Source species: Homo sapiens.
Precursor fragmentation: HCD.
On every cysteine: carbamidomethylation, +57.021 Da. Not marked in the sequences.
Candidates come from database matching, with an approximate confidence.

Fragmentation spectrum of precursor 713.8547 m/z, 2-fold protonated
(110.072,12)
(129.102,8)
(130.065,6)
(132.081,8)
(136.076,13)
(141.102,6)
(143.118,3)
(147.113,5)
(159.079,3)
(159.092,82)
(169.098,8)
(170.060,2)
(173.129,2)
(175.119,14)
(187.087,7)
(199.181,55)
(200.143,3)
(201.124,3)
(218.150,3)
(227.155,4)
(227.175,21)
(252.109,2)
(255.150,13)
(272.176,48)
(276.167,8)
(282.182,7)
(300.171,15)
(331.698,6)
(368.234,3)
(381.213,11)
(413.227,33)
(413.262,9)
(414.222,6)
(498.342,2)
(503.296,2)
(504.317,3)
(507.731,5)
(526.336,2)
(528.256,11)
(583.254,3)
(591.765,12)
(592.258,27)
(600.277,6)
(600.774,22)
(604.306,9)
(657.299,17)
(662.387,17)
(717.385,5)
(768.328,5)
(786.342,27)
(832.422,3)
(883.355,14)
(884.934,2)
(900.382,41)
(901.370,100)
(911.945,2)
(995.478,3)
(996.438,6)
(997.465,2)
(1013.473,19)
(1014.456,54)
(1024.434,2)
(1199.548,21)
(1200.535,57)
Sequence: LIWIN[Deamidated]EEDHTR
Estimated confidence: 0.99
Modified residues: deamidation on N5; Elemental formula: C63H95N17O21; Precursor error: +4.2 ppm; Explained intensity: 71%; From protein: Creatine kinase S-type, mitochondrial (CKMT2, P17540); Position in protein: 260-270; Species: Homo sapiens; Observed mass: 1425.695 Da; Residues the ladder does not order: none
Peak identities:
ion	m/z
H immonium	110.072
W immonium	159.092
y1	175.119
a2	199.181
b2	227.175
int(IW-CO)	272.176
y2	276.167
int(IW)	300.171
y3	413.227
b3	413.262
y8++	507.731
b4	526.336
y4	528.256
y9-H2O++	591.765
y9-NH3++	592.258
y9++	600.774
y5	657.299
y6-H2O	768.328
y6	786.342
y7-H2O	883.355
y7	901.370
y8-H2O	996.438
b8-NH3	997.465
y8	1014.456
y9	1200.535